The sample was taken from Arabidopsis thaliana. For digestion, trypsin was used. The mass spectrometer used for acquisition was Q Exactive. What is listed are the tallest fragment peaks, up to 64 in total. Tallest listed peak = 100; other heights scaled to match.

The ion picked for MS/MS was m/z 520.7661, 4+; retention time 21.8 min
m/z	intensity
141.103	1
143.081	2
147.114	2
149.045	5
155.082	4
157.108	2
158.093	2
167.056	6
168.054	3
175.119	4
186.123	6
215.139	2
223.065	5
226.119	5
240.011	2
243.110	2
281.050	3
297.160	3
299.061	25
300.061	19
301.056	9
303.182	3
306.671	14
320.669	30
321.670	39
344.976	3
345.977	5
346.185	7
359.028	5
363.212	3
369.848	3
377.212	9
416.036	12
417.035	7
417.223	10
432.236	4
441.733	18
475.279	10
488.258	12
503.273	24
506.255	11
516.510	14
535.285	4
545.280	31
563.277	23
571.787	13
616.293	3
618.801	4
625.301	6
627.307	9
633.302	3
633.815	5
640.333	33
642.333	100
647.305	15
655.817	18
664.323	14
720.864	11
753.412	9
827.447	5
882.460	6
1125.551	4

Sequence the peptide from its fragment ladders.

The precursor at m/z 520.7661, charge 4+, has a neutral mass of 2079.035 Da.

y ions: C-terminus first, starting mass water plus a proton (19.018):
y1 175.119: +156.101 = R
y? 346.185: +171.066 = a gap that may be G + N (this step gives no order)
y? 417.223: +71.038 = A
y? 488.258: +71.035 = A
y? 545.280: +57.022 = G
y? 642.333: +97.053 = P
y? 827.447: +185.114 = a gap that may be G + K (this step gives no order)
From the last y ion to the whole peptide (MH+): 1252.60 = an open gap

b series, N-terminal residue first, counted from a proton (1.007):
b? 432.236: +431.229 = an open gap
b? 503.273: +71.037 = A
b? 640.333: +137.060 = H
b? 753.412: +113.079 = L/I
b? 882.460: +129.048 = E
b? 1125.551: +243.091 = a gap that may be D + Q, or E + N, or G + W (this step gives no order)

From b 1125.551, y 827.447 and the neutral mass: 128.05 = Q

These steps get as far as [431.229 Da]AHLE[243.091 Da]Q[185.114 Da]PGAA[171.066 Da]R, leaving the gaps open. Each L may be isoleucine.

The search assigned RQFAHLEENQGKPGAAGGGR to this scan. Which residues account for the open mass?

RQF accounts for the 431.229 gap (calc. 431.228).
EN accounts for the 243.091 gap (calc. 243.086).
GK accounts for the 185.114 gap (calc. 185.116).
GGG accounts for the 171.066 gap (calc. 171.064).
Total: 2079.036 Da calculated, 2079.035 Da from the precursor.

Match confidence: confident, 99%
Annotated peaks: 143.081: AA internal, 155.082: PG internal, 157.108: y1-H2O, 158.093: y1-NH3, 175.119: y1, 186.123: GK internal, 226.119: PGA internal, 243.110: NQ internal, 320.669: b5²⁺, 321.670: y8²⁺, 346.185: y4, 377.212: b6²⁺, 417.223: y5, 432.236: b3, 441.733: b7²⁺, 475.279: a4, 488.258: y6, 503.273: b4, 506.255: b8²⁺, 516.510: prec-NH3⁴⁺, 535.285: y12²⁺, 545.280: y7, 563.277: b9²⁺, 625.301: y8-NH3, 627.307: b10²⁺, 640.333: b5, 642.333: y8, 647.305: b11-NH3²⁺, 655.817: b11²⁺, 664.323: y14²⁺, 720.864: y15²⁺, 753.412: b6, 827.447: y10, 882.460: b7, 1125.551: b9